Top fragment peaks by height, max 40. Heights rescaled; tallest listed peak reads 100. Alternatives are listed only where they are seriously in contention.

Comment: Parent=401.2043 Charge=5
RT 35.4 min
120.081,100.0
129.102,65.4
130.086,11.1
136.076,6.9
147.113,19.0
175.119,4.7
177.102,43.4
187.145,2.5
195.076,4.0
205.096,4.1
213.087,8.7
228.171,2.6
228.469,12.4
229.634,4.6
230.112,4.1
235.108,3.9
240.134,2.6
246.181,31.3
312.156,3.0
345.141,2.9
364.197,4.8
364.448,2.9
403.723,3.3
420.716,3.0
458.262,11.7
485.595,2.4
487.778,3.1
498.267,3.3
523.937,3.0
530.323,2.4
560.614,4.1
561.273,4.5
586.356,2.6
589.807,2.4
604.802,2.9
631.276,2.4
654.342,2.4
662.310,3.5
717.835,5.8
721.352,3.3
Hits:
1. GFTQDFKEKDGYKPDVK [90%]
PTMs: none
Backbone bonds with an ion: 7 of 16
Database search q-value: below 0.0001
Protein match: U4/U6.U5 tri-snRNP-associated protein 1 (SART1, O43290)
Taxon: Homo sapiens
Measured neutral mass: 2000.985 Da
Assigned peaks: 147.113 y1, 246.181 y2, 458.262 y4, 229.634 y4++, 586.356 y5, 403.723 y7++, 589.807 y10++, 205.096 b2, 129.102 y1-H2O, 130.086 y1-NH3, 228.171 y2-H2O, 177.102 a2, 213.087 int(PD), 230.112 int(TQ), 312.156 int(PDV), 345.141 int(TQD), 120.081 imm. F, 136.076 imm. Y

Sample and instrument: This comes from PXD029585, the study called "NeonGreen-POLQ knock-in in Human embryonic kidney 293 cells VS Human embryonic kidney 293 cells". Species of origin: Homo sapiens. Protein digestion was performed with trypsin. Which instrument and fragmentation? Orbitrap Exploris 480 and HCD.